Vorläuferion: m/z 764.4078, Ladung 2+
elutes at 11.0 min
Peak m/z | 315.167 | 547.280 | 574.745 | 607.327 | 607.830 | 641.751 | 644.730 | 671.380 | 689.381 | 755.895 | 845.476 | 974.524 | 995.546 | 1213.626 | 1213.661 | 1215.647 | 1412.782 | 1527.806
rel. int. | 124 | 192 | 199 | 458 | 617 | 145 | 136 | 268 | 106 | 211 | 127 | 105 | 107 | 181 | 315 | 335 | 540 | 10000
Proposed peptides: {"DAKPAAEKAVQSAGGK": "probable"}
Modified residues: none | Elemental formula: C64H110N20O23 | Organism: Caulobacter vibrioides | Order not shown by the fragments: P4-A6, K8-V10, Q11-K16
Assigned peaks:
- b3, 315.167
- y6, 547.280
- y13++, 607.327
- y13++ isotope, 607.830
- y14++, 671.380
- p-NH3++, 755.895
- y9, 845.476
- y10, 974.524
- y13, 1213.661
- y15, 1412.782
- p, 1527.806

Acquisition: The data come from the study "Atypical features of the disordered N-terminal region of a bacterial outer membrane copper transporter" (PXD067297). This sample is of Caulobacter vibrioides NA1000 origin. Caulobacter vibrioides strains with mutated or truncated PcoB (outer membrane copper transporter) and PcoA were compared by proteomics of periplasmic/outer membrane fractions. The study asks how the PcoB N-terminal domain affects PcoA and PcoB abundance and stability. The sample: strain: NA1000; medium: PYE. Cleaved with trypsin. Measured on timsTOF Pro.